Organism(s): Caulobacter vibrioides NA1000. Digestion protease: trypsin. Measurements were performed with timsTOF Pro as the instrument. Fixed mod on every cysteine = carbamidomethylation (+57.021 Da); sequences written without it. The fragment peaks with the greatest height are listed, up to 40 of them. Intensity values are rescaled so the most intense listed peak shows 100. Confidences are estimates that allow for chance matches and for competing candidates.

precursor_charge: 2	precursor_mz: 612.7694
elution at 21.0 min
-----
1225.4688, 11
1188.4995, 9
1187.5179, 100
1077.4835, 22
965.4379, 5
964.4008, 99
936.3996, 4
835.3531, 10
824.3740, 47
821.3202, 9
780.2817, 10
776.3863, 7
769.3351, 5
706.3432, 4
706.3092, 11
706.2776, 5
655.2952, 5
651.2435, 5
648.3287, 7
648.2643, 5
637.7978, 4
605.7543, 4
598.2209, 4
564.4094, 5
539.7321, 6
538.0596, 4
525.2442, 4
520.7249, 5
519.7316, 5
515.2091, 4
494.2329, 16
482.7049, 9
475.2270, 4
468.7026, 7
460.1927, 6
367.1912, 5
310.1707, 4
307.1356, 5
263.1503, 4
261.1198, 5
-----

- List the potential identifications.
    AIGHDPDEEIE: 98%

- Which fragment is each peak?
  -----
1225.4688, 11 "?"
1188.4995, 9 "?"
1187.5179, 100 "?"
1077.4835, 22 "b10"
965.4379, 5 "?"
964.4008, 99 "b9"
936.3996, 4 "a9"
835.3531, 10 "b8"
824.3740, 47 "?"
821.3202, 9 "?"
780.2817, 10 "?"
776.3863, 7 "?"
769.3351, 5 "?"
706.3432, 4 "?"
706.3092, 11 "b7"
706.2776, 5 "?"
655.2952, 5 "?"
651.2435, 5 "?"
648.3287, 7 "?"
648.2643, 5 "?"
637.7978, 4 "?"
605.7543, 4 "?"
598.2209, 4 "?"
564.4094, 5 "?"
539.7321, 6 "?"
538.0596, 4 "?"
525.2442, 4 "?"
520.7249, 5 "?"
519.7316, 5 "?"
515.2091, 4 "?"
494.2329, 16 "b5"
482.7049, 9 "b9^2+"
475.2270, 4 "?"
468.7026, 7 "?"
460.1927, 6 "?"
367.1912, 5 "?"
310.1707, 4 "?"
307.1356, 5 "?"
263.1503, 4 "?"
261.1198, 5 "?"
-----

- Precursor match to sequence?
  Since the calculated m/z is 612.7726, the error works out to -5.2 ppm.

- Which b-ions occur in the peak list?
  b5, b7, b8, b9 and b10.

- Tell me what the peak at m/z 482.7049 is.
  m/z 482.7049, ion b9^2+, the first 9 residues (AIGHDPDEE), charge 2+.